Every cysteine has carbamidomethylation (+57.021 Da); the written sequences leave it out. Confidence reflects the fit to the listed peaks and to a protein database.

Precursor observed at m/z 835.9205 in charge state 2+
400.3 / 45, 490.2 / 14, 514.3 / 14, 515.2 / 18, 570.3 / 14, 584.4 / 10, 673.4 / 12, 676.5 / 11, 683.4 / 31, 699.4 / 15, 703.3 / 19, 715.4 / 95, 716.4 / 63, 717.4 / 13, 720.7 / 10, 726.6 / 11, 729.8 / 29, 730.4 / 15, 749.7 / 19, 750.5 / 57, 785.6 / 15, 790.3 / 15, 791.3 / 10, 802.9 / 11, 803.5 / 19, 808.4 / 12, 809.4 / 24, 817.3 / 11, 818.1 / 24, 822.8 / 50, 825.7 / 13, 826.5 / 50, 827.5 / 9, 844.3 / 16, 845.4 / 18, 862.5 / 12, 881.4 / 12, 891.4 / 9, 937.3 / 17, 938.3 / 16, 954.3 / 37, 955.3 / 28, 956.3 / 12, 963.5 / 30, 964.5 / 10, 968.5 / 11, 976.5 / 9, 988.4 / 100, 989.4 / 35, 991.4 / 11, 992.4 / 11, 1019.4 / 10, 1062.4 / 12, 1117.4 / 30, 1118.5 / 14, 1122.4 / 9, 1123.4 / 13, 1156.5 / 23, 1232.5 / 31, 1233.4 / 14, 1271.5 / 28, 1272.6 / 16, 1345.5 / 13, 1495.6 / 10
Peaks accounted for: [(400.3, "y4"), (515.2, "y5"), (703.3, "y7"), (790.3, "y8"), (891.4, "y9"), (988.4, "y10"), (1117.4, "y11"), (1232.5, "y12"), (1345.5, "y13"), (673.4, "y13++"), (683.4, "b6"), (881.4, "b8"), (968.5, "b9"), (1156.5, "b11"), (1271.5, "b12"), (826.5, "p-H2O++"), (791.3, "y8 isotope"), (989.4, "y10 isotope"), (1118.5, "y11 isotope"), (1233.4, "y12 isotope"), (1272.6, "b12 isotope")]
Suggested sequence: VIILDEPTSGMDPGAR
Reliability: firm, 99%
Monoisotopic mass: 1669.8345 Da | Order taken from the database: V1-I3, G10-M11, P13-R16

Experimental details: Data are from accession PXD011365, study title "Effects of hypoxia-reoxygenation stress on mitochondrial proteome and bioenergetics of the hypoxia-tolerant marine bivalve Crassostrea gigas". Taxon: Magallana gigas. Conditions of this sample: material: gill mitochondria; extract: phosphoprotein-enriched mitochondrial proteins. The protease here was trypsin. Fragment m/z values are accurate only to about 0.5.